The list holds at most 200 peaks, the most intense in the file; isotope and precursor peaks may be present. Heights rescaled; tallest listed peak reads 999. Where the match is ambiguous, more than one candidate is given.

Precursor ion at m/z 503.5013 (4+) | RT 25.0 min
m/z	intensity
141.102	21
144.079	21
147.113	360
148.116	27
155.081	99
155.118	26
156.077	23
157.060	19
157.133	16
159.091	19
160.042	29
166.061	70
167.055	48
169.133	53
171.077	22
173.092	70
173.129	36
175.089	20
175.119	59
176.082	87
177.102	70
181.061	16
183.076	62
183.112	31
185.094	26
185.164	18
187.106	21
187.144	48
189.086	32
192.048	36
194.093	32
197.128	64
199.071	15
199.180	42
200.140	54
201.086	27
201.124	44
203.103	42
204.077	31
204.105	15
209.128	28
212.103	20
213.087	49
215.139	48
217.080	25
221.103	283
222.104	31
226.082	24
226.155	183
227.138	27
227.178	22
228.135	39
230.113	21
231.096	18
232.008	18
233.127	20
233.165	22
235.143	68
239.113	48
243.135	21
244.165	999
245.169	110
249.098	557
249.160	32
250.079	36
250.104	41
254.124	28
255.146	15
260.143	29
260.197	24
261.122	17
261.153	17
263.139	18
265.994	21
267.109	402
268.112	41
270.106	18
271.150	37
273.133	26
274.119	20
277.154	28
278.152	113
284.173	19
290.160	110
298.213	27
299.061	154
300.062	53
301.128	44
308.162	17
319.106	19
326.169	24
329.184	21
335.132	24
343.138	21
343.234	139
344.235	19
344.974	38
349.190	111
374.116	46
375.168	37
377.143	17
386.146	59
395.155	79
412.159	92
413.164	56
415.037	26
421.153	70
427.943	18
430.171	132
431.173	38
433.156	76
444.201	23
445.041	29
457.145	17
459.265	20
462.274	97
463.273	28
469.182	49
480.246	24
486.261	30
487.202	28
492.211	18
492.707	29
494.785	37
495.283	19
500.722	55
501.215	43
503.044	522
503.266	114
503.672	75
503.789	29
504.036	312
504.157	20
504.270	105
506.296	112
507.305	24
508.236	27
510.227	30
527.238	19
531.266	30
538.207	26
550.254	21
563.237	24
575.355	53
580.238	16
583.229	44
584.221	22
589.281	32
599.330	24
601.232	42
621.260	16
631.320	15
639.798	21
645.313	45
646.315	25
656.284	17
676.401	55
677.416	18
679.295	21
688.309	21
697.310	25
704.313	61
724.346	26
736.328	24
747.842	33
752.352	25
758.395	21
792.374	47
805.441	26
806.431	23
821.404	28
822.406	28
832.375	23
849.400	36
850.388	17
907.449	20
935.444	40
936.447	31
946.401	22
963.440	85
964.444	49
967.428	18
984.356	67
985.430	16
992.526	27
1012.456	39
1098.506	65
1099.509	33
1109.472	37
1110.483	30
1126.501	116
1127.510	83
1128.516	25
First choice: EHYGNFNRPYNIYVPK (firm)
Mods: none; Explained intensity: 38%; Backbone bonds with an ion: 7 of 15; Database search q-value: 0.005; Protein match: Rhoptry neck protein 3 (PF3D7_1252100, Q8I4R5); Protein positions: 1868-1883; Precursor neutral mass: 2009.976 Da; Residues whose order the peaks leave open: E1-H2, G4-N5, F6-I12
Interpreted peaks:
ion	m/z
y1	147.11
y2	244.17
y3	343.23
y4	506.30
b2	267.11
b3	430.17
b5	601.23
y2-H2O	226.16
y2-NH3	227.14
b2-H2O	249.10
b3-H2O	412.16
b4-H2O	469.18
b5-H2O	583.23
b8-H2O(2+)	500.72
b8-NH3(2+)	501.22
a2	239.11
internal VP-CO	169.13
internal VP	197.13
internal NI-CO	200.14
internal NI	228.14
internal PY-CO	233.13
internal YV-CO	235.14
internal IY-CO	249.16
internal PY	261.12
internal YV	263.14
internal NR	271.15
internal HY-CO	273.13
internal IY	277.15
internal HY	301.13
internal YGN	335.13
internal PYN	375.17
internal NRPY	531.27
y1+i	148.12
y2+i	245.17
b2-H2O+i	250.10
b2+i	268.11
y3+i	344.24
b3+i	431.17

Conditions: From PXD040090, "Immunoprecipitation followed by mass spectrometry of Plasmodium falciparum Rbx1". Taxonomy: Plasmodium falciparum 3D7. Sample details: genotype: episomal PfRbx1-myc expression; treatment: Myc-Trap immunoprecipitation; extract: anti-Myc immunoprecipitate eluate. Digestion enzyme: trypsin. Acquisition: HCD on Q Exactive HF.